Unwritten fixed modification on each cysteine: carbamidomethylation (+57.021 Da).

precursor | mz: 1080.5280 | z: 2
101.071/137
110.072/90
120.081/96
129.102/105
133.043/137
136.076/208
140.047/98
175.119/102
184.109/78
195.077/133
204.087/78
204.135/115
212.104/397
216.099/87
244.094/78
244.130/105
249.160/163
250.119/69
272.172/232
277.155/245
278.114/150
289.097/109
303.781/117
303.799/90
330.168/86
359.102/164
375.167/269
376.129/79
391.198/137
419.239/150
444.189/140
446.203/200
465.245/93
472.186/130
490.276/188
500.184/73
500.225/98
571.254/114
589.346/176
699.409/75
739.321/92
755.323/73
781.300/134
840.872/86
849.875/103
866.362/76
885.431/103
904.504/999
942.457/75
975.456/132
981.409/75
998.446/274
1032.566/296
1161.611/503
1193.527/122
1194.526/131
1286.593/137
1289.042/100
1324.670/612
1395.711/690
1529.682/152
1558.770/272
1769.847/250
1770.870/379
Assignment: IYNPNYAYEQPAFVAFPR [90%]
Chemical formula: C104H142N24O27 | Precursor mass error: -2.9 ppm | Intensity explained: 60% | Bonds covered: 13 of 17 | Protein match: Uncharacterized protein LOC116298900 (LOC116298900, A0A6P8I7V3) | Residues the ladder does not order: I1-Y2, P4-N5, P11-F13
Peaks accounted for:
y8+	904.504
y12+	1395.711
y11+	1324.670
y10+	1161.611
internal-NP	212.104
y9+	1032.566
y13+	1558.770
internal-YNP	375.167
y15+	1769.847
b2+	277.155
y2+	272.172
immonium Y	136.076
internal-PNYA	446.203
y4+	490.276
y5+	589.346
a2+	249.160
y3+	419.239
internal-YN	278.114
immonium Q	101.071
b3+	391.198
y15++	885.431
y1+	175.119
immonium F	120.081
internal-NP-CO	184.109
y16++	942.457
internal-YN-CO	250.119

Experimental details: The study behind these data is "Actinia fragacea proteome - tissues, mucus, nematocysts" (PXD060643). The material is from Actinia fragacea. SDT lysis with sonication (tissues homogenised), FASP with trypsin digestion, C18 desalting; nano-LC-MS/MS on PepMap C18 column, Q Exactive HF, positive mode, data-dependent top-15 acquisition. Conditions of this sample: extract: SDT buffer protein extract, trypsin digest. Enzyme used for proteolysis: trypsin. Instrument: Q Exactive HF, HCD.